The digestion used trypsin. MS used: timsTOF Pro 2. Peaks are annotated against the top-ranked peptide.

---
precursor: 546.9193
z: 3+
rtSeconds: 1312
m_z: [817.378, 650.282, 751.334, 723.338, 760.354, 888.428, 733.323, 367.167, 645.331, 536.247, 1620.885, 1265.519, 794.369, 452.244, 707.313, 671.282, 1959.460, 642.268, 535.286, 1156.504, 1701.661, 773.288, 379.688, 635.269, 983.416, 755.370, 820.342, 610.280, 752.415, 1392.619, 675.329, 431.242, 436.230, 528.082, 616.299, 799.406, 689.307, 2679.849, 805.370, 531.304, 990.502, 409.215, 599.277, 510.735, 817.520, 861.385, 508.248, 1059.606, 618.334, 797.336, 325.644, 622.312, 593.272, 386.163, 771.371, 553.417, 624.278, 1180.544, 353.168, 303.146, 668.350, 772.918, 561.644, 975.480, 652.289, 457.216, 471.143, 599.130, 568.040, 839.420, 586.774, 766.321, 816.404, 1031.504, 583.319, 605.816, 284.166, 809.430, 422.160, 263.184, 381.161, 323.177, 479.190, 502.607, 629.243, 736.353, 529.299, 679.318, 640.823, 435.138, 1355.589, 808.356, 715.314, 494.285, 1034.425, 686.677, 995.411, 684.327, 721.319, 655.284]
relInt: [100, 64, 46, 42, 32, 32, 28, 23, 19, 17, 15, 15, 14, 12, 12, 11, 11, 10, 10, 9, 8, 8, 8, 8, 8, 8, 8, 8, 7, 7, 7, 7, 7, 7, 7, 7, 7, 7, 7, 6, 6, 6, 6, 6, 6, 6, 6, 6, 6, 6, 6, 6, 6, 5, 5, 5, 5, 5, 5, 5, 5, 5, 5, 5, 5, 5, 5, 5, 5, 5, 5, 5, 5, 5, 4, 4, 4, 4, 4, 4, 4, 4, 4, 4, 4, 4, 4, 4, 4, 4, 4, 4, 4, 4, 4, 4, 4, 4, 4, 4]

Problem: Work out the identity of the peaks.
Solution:
m/z 431.24: y3 +FHK
m/z 645.33: y5 +DV
m/z 323.18: y5²⁺
m/z 760.35: y6 +N[Deamidated]
m/z 817.38: y7 +G
m/z 888.43: y8 +A
m/z 536.25: b4
m/z 650.28: b5 +N
m/z 325.64: b5²⁺
m/z 751.33: b6 +T
m/z 1355.59: b12
m/z 586.77: y11-H2O²⁺
m/z 303.15: b2-NH3
m/z 733.32: b6-H2O
m/z 367.17: b6-H2O²⁺
m/z 861.39: b8-H2O
m/z 508.25: a4
m/z 723.34: a6

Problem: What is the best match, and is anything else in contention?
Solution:
  YRESNTAGN[Deamidated]DVFHK (confidence 0.99)

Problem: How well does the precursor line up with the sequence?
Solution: Computed m/z 546.9217, giving -4.5 ppm error.

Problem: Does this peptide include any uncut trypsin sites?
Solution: The missed-cleavage count is 1, with no cut after R2.

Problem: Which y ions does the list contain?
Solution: y3, y5, y6, y7 and y8.

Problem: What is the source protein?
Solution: Chloride intracellular channel protein 3 (CLIC3, O95833), residues 98 to 111.